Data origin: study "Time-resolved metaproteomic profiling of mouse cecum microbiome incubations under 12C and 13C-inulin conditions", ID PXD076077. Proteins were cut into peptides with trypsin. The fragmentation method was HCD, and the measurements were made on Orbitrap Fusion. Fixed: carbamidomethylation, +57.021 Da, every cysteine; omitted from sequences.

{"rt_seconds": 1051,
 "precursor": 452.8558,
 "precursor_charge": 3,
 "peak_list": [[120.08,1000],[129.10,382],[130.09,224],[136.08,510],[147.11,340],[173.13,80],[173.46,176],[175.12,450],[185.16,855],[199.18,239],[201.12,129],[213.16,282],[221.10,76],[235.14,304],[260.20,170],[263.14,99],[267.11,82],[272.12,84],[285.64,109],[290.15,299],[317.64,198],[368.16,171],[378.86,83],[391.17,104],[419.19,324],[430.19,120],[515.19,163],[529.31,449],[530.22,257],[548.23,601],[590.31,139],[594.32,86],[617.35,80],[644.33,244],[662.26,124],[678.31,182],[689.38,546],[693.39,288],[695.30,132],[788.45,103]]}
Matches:
  TEHM(ox)FFEEDR (99%)
Molecular formula: C58H81N15O21S
Observed mass: 1355.546 Da
Order not shown by the fragments: T1-H3
Peak identities: immonium F = 120.08; y1 = 175.12; y2 = 290.15; b3 = 368.16; y3 = 419.19; b4 = 515.19; y4-H2O = 530.22; y4 = 548.23; b5 = 662.26; y5 = 695.30